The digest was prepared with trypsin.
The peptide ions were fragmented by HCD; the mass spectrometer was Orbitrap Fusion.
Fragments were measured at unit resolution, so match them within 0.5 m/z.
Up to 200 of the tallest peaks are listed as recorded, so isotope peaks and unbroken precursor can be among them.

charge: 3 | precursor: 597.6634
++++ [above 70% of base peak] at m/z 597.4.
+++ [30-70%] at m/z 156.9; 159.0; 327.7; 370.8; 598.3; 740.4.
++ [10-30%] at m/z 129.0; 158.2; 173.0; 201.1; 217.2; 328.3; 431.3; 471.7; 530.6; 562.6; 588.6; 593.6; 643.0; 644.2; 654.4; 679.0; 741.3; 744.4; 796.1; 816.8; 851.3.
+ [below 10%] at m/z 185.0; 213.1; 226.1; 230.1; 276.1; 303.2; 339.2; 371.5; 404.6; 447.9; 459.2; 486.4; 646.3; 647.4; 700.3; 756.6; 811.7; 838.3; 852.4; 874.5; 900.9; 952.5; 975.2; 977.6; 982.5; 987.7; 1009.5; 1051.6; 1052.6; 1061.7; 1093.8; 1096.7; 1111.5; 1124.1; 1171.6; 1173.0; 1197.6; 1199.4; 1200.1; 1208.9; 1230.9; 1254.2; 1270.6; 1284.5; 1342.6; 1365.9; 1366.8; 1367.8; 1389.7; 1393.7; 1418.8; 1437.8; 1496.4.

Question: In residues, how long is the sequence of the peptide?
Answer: Peptide length = 17 residues.

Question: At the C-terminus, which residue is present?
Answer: R, that is, arginine.

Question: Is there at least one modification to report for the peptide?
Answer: Nope.

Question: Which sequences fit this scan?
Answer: VTPKPASTGPDPLVQQR - very strong, 99%

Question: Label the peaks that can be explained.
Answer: 303.2 is y2, 431.3 is y3, 740.4 is y6, 370.8 is y6^2, 952.5 is y8, 1009.5 is y9, 1197.6 is y11, 1365.9 is y13, 796.1 is y15^2, 201.1 is b2, 1051.6 is b11, 156.9 is y1-H2O, 173.0 is a2, 741.3 is y6 iso1, 1052.6 is b11 iso1

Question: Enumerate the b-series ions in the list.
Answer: b2 and b11.

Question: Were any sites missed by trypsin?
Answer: The peptide contains none.